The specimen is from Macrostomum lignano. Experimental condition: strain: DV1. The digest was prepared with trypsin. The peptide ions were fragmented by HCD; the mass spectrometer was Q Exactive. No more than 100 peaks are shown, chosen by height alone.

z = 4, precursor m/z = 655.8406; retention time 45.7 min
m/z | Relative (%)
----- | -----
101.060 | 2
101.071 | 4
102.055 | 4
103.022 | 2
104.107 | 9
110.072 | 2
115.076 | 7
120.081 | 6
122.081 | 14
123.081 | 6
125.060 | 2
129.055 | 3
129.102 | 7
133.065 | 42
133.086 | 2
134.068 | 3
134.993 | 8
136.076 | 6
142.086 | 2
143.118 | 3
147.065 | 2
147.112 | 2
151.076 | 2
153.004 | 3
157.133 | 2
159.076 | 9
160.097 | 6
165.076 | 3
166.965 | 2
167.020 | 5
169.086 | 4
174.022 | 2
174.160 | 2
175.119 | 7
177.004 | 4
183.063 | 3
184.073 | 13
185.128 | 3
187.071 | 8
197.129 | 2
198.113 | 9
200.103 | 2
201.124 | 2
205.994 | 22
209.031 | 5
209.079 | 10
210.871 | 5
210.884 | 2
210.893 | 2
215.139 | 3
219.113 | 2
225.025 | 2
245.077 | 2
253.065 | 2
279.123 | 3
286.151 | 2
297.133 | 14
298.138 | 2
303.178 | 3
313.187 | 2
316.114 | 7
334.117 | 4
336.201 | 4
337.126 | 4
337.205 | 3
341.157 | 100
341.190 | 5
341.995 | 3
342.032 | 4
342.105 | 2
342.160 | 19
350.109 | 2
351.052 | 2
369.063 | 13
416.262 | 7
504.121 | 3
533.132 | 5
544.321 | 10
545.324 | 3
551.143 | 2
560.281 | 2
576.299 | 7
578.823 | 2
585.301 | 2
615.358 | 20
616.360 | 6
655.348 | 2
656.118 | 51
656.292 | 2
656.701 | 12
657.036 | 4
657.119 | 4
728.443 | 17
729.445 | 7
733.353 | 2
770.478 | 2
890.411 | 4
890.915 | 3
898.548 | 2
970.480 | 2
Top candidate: DAELNSLHNKVEDEQGIIAQLQR
Confidence: 0.99
Alternative assignments: none
Mods: none | Chemical formula: C110H182N34O40 | Calculated mass: 2619.3253 Da | Precursor mass error: +3.1 ppm | Matched intensity: 19% | Cleavages seen: 11 of 22 | Precursor neutral mass: 2619.333 Da | Order not shown by the fragments: D1-A2, L4-D13, E14-Q15
Peak identities: imm. Q 101.071 | imm. E 102.055 | imm. H 110.072 | a(2) 159.076 | y(1) 175.119 | b(2) 187.071 | y(2)-NH3 286.151 | y(2) 303.178 | b(3) 316.114 | y(3) 416.262 | y(4) 544.321 | y(4) isotope 545.324 | y(5) 615.358 | y(5) isotope 616.360 | y(6) 728.443 | y(6) isotope 729.445 | b(13)++ 733.353 | b(16)++ 890.411 | b(16)++ isotope 890.915 | y(8) 898.548